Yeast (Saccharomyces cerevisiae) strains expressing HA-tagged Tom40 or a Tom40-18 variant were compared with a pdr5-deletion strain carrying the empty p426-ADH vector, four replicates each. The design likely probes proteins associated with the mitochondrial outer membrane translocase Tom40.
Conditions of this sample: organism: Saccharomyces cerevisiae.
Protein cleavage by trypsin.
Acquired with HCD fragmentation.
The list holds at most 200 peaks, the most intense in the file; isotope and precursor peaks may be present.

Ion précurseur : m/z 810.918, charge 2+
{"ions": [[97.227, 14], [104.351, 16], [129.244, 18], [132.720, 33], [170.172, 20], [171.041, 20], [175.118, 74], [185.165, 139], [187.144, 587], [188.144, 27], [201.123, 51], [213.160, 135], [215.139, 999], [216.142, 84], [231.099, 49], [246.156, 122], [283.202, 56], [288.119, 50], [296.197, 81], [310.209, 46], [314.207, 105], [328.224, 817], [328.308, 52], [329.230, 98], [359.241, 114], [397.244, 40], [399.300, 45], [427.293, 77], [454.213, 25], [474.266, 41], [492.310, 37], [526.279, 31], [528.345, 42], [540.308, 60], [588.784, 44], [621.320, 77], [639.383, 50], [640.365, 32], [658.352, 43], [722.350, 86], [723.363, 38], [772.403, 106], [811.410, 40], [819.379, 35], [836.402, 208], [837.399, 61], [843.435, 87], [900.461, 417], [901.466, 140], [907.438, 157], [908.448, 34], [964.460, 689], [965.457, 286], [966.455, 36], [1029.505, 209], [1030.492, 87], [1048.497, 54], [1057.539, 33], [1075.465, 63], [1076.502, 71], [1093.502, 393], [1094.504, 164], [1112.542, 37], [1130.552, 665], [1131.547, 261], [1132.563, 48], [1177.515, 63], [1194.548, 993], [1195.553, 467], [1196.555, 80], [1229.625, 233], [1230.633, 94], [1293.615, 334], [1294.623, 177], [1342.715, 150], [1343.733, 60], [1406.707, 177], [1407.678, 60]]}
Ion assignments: 175.118 y_1, 185.165 int LV-CO, 187.144 a_2, 201.123 int VT, 213.160 int LV, 215.139 b_2, 216.142 b_2 iso1, 231.099 int TE, 246.156 y_2, 288.119 int TEG, 296.197 int LVT-H2O, 310.209 b_3-H2O, 314.207 int LVT, 328.224 b_3, 329.230 b_3 iso1, 359.241 y_3, 399.300 a_4, 427.293 b_4, 454.213 y_8²⁺, 474.266 y_4, 528.345 b_5, 639.383 b_6-H2O, 658.352 y_6-CH4SO, 722.350 y_6, 772.403 y_7-CH4SO, 819.379 y_7-NH3, 836.402 y_7, 837.399 y_7 iso1, 843.435 y_8-CH4SO, 900.461 y_9-CH4SO, 901.466 y_9-CH4SO iso1, 907.438 y_8, 908.448 y_8 iso1, 964.460 y_9, 965.457 y_9 iso1, 966.455 y_9 iso2, 1029.505 y_10-CH4SO, 1075.465 y_10-H2O, 1093.502 y_10, 1094.504 y_10 iso1, 1130.552 b_11-NH3, 1131.547 b_11-NH3 iso1, 1177.515 y_11-NH3, 1194.548 y_11, 1195.553 y_11 iso1, 1196.555 y_11 iso2, 1293.615 y_12, 1294.623 y_12 iso1, 1406.707 y_13
Ranked matches: {"TILVTEGANTM[+15.9949]DIAR": "99%"}
Modifications: oxidation on M11
Formula: C67H117N19O25S
Theoretical neutral mass: 1619.8189 Da
Matched intensity: 87%
Bonds covered: 12 of 14
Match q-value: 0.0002
Neutral mass: 1619.821 Da
Stretches of unproven order: T1-I2, T10-M11